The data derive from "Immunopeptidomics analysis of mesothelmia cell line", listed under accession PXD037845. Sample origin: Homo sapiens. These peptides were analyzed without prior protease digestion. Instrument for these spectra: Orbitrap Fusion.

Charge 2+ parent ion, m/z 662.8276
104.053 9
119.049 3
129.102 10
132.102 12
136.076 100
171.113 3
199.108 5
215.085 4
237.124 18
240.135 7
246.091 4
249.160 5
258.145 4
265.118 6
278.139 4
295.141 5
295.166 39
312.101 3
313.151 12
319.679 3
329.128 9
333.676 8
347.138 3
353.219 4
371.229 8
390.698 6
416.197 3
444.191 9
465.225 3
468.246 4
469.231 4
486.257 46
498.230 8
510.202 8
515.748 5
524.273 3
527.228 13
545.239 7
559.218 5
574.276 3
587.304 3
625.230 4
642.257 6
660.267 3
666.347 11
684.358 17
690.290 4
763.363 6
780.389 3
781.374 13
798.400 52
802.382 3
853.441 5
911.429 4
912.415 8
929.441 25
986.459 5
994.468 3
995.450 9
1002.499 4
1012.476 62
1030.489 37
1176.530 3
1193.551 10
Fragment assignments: imm. Y = 136.076, b9-H2O = 1012.476, b7 = 798.400, b4 = 486.257, y2 = 295.166, b9 = 1030.489, b8 = 929.441, int(TY-CO) = 237.124, b6 = 684.358, b7-NH3 = 781.374, int(PTN) = 313.151, y1 = 132.102, b6-H2O = 666.347, b10 = 1193.551, imm. M = 104.053, int(TNM-H2O) = 329.128, int(PTNM) = 444.191, b8-NH3 = 912.415, b6-H2O(2+) = 333.676, b3 = 371.229, int(NMTY) = 510.202, int(PTNMT) = 545.239, b2-H2O = 240.135, int(TY) = 265.118, b7-H2O(2+) = 390.698, int(PT) = 199.108, b9(2+) = 515.748, int(PTN-H2O) = 295.141, b4-H2O = 468.246, b4-NH3 = 469.231, a9 = 1002.499, b3-H2O = 353.219, b8-H2O = 911.429, int(NM) = 246.091, b2 = 258.145, b7-H2O = 780.389, b8(2+) = 465.225, int(PT-CO) = 171.113, int(TNM) = 347.138, b10-NH3 = 1176.530
Best match: KELDPTNMTYI
How sure: almost certain, 99%
Modified residues: none; Calculated monoisotopic mass: 1323.6381 Da; Precursor error: +2.0 ppm; Matched intensity: 83%; Bonds covered: 8 of 10; Residues the ladder does not order: K1-E2, P5-T6